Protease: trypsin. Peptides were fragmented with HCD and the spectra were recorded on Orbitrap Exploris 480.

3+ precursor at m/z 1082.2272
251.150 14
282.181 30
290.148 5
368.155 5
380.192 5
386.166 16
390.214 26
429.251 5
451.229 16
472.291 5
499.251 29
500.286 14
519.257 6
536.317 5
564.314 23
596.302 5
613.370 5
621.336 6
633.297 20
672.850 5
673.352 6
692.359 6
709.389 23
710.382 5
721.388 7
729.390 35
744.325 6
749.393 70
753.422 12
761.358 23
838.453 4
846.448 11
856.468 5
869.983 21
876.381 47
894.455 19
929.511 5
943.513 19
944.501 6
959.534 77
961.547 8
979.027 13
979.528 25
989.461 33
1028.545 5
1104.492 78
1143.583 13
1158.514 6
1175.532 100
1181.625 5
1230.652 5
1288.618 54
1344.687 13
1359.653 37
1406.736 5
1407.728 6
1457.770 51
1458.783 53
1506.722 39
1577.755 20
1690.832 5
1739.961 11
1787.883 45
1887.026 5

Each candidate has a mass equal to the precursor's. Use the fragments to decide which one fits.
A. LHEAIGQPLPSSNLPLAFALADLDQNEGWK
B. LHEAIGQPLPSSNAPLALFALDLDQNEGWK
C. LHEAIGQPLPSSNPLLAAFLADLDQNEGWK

(A)
b and y ions matched: 32 for A, 21 for B and 27 for C.

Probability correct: 0.99
What each peak is: {"251.150": "b2", "282.181": "PLA internal", "290.148": "AFA internal", "380.192": "b3", "386.166": "PSSN internal", "390.214": "y3", "429.251": "PLAF internal", "451.229": "b4", "499.251": "PSSNL internal", "500.286": "PLAFA internal", "519.257": "y4", "536.317": "a5", "564.314": "b5", "596.302": "PLPSSN internal", "613.370": "PLAFAL internal", "621.336": "b6", "633.297": "y5", "672.850": "b13++", "673.352": "b13++ M+1", "729.390": "b14++", "744.325": "y6-NH3", "749.393": "b7", "761.358": "y6", "846.448": "b8", "869.983": "b17++", "876.381": "y7", "894.455": "y16++", "943.513": "b18++", "959.534": "b9", "979.027": "b19++", "979.528": "b19++ M+1", "989.461": "y8", "1104.492": "y9", "1143.583": "y21++", "1158.514": "y10-NH3", "1175.532": "y10", "1230.652": "b12", "1288.618": "y11", "1344.687": "b13", "1359.653": "y12", "1457.770": "b14", "1458.783": "b14 M+1", "1506.722": "y13", "1577.755": "y14", "1690.832": "y15", "1787.883": "y16"}